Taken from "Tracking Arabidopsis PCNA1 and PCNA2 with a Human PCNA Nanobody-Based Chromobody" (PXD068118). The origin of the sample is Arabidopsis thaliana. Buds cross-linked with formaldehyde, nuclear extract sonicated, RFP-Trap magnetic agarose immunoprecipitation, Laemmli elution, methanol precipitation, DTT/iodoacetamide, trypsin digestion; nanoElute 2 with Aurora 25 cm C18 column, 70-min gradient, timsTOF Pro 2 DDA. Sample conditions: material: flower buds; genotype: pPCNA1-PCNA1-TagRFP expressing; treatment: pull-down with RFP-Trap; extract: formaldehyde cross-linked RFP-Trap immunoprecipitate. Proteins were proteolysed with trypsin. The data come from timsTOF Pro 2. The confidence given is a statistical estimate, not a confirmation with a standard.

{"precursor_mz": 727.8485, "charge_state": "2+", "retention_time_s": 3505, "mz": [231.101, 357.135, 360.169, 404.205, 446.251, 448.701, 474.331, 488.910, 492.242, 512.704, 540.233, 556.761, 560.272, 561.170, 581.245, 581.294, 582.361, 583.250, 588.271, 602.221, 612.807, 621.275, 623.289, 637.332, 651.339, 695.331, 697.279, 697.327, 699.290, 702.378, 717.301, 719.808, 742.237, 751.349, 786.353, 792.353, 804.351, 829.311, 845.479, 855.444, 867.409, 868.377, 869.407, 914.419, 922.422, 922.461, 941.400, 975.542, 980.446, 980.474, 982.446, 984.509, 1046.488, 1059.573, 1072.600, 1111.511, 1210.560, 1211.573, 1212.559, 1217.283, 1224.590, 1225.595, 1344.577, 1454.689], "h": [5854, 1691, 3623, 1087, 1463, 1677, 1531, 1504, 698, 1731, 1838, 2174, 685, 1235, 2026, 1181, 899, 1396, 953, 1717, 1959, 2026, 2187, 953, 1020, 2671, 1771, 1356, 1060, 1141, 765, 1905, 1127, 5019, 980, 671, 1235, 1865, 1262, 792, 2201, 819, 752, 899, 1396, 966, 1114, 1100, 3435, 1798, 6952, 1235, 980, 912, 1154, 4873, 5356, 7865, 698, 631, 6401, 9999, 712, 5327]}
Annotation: 231.101 = y2, 651.339 = y6, 867.409 = y8, 982.446 = y9, 1210.560 = y11, 588.271 = b5, 804.351 = b7, 941.400 = b8, 1111.511 = b10, 1224.590 = b11, 612.807 = b11++, 560.272 = a5, 1454.689 = p, 1211.573 = y11 13C
Likeliest peptide: LMDIDSEHLGIPD (near certain)
Modified residues: none | Chemical formula: C62H99N15O23S | Theoretical neutral mass: 1453.6759 Da | Precursor error: +4.5 ppm | Explained intensity: 39% | Backbone bonds with an ion: 7 of 12 | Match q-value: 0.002 | Specificity: one end was not made by the enzyme | Stretches of unproven order: L1-M2, D3-I4, S6-E7, L9-G10, P12-D13